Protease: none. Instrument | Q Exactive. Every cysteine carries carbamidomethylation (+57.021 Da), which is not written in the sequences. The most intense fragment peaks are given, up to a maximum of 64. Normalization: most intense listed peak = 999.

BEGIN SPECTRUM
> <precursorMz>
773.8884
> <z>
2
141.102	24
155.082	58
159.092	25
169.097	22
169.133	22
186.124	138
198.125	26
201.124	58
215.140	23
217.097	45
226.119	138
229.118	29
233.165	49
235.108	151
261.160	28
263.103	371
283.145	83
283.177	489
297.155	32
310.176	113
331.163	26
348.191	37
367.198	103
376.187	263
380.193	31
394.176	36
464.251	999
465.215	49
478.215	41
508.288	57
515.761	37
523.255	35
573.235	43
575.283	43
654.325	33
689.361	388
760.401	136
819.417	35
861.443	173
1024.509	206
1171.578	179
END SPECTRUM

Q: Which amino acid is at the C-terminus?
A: Y (tyrosine).

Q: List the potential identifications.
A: FDIFYTAPQPGKY
Conf.: probable, 90%
Next best: none found

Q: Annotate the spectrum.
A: 464.251 -> y4; 283.177 -> int PGK; 689.361 -> y6; 263.103 -> b2; 376.187 -> b3; 1024.509 -> y9; 1171.578 -> y10; 861.443 -> y8; 235.108 -> a2; 226.119 -> int PQ; 186.124 -> int GK; 760.401 -> y7; 310.176 -> y2; 367.198 -> y3; 201.124 -> int DI-CO; 155.082 -> int PG; 508.288 -> int PQPGK; 233.165 -> int IF-CO; 575.283 -> y5-NH3; 348.191 -> a3; 523.255 -> b4; 297.155 -> int APQ; 380.193 -> int PQPG; 229.118 -> int DI; 261.160 -> int IF; 198.125 -> int PQ-CO; 141.102 -> int AP-CO; 169.097 -> int AP